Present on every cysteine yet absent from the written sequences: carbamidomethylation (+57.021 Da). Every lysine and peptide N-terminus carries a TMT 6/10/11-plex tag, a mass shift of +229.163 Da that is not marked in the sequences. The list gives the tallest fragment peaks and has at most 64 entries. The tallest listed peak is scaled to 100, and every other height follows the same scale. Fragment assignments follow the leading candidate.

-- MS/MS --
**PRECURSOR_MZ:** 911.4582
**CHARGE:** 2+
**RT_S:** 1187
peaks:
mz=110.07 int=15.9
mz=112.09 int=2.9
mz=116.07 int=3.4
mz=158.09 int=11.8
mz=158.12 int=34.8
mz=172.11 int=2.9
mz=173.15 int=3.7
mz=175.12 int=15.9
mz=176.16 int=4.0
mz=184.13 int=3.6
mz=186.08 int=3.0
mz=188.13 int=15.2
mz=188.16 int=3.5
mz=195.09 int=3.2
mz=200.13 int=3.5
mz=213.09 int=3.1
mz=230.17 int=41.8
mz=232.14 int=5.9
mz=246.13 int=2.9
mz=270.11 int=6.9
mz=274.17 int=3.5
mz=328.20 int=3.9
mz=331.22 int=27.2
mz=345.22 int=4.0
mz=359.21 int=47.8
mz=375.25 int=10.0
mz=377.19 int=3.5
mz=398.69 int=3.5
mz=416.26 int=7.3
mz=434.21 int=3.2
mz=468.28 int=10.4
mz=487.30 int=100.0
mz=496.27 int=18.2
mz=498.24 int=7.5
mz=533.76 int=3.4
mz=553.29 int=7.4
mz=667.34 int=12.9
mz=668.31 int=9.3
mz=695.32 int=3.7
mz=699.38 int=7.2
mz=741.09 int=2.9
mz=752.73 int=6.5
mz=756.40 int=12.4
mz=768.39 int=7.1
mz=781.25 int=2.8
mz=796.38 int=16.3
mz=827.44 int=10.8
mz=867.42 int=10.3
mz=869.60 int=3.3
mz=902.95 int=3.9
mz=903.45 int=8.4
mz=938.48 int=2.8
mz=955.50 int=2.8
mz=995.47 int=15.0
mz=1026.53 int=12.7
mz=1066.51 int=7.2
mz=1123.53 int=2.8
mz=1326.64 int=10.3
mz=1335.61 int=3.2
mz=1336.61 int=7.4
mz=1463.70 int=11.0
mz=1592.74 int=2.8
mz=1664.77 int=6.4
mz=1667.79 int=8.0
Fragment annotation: 175.12 (y1 +R), 232.14 (y2 +G), 345.22 (y3 +L), 416.26 (y4 +A), 487.30 (y5 +A), 699.38 (y7 +PD), 756.40 (y8 +G), 827.44 (y9 +A), 955.50 (y10 +Q), 1026.53 (y11 +A), 1326.64 (y14 +GNE), 1463.70 (y15 +H), 359.21 (b1 +E), 496.27 (b2 +H), 553.29 (b3 +G), 667.34 (b4 +N), 796.38 (b5 +E), 867.42 (b6 +A), 995.47 (b7 +Q), 1066.51 (b8 +A), 533.76 (b8 2+), 1123.53 (b9 +G), 1335.61 (b11 +PD), 668.31 (b11 2+), 158.09 (y1-NH3), 328.20 (y3-NH3), 938.48 (y10-NH3), 695.32 (b12-NH3 2+), 331.22 (a1), 468.28 (a2), 768.39 (a5), 902.95 (precursor-NH3 2+), 195.09 (int(HG)), 213.09 (int(PD)), 270.11 (int(GPD)), 110.07 (imm. H), 112.09 (imm. R-NH3), 230.17 (intact tag), 903.45 (precursor-NH3 2+ 13C)
Candidate sequences:
* EHGNEAQAGPDAALGR: 99%
PTMs: only the fixed ones; Elemental formula: C72[13C]4H121N24[15N]O27; Calculated monoisotopic mass: 1820.8968 Da; Precursor error: +2.8 ppm; Matched intensity: 77%; Cleavages seen: 14 of 15; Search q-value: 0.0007; From protein: 3'(2'),5'-bisphosphate nucleotidase 1 (Bpnt1, A0A1B0GRV0); Position in protein: 167-182; Species: Mus musculus; Measured neutral mass: 1820.902 Da; Order not shown by the fragments: P10-D11

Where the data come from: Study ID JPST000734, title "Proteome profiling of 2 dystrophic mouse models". Sampled organism(s): Mus musculus. Recorded for this sample: strain: C57BL/6 background; material: tibialis anterior muscle; health: mixed: healthy and Duchenne muscular dystrophy models; time: 16 weeks of age; multiplexed genotypes: wild type, mdx, mdx52 (3 mice each); fraction: IEF fraction 47. Peptides were produced with trypsin as the protease. Instrument: Q Exactive, HCD.